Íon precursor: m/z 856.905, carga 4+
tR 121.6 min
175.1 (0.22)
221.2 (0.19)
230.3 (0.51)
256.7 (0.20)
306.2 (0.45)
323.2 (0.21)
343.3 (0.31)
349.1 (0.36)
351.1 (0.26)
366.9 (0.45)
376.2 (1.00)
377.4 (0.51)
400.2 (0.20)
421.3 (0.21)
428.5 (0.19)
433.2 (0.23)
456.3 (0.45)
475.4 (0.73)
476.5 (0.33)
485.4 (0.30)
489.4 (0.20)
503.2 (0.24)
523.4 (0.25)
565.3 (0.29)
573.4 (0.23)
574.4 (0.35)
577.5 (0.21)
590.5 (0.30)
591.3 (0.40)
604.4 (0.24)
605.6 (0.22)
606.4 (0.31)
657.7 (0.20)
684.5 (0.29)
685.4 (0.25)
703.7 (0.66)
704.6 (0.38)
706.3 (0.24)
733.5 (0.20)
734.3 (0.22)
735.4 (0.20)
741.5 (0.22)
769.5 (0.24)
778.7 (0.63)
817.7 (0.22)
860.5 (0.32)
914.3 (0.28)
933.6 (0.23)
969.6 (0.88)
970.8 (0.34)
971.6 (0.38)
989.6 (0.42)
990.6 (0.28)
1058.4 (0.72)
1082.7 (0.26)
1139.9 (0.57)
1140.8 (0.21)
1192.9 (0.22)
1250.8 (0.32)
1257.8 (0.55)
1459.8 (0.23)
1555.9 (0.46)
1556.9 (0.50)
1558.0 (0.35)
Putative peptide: (tmt)-FPPLGGGGGIGYEANPGVPPATMSGSMMGSDMR (90%)
PTMs: a TMT 6/10/11-plex tag on the N-terminus
Monoisotopic mass: 3423.5923 Da
Backbone bonds with an ion: 14 of 32
Protein match: Splicing factor, proline- and glutamine-rich (SFPQ, P23246)
Observed mass: 3423.591 Da
Order not fixed by the main ion series: F1-L4, Y12-V18, P19-M23, S26-M28, G29-S30
Ion assignments:
| m/z | ion |
|---|---|
| 969.6 | b9 |
| 1058.4 | y10 |
| 778.7 | y15²⁺ |
| 1139.9 | b11 |
| 1556.9 | y15+i |
| 1555.9 | y15 |
| 306.2 | y2 |
| 971.6 | y9 |
| 970.8 | b9+i |
| 684.5 | b4 |
| 565.3 | y5 |
| 914.3 | y8 |
| 1082.7 | b10 |
| 741.5 | b5 |
| 175.1 | y1 |
| 1140.8 | b11+i |
| 421.3 | y3 |
| 428.5 | b7²⁺ |

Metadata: Species sampled: Homo sapiens. Cleavage enzyme: trypsin. These are HCD spectra acquired on Orbitrap Fusion. The fragment scans are low resolution (about ±0.5 m/z).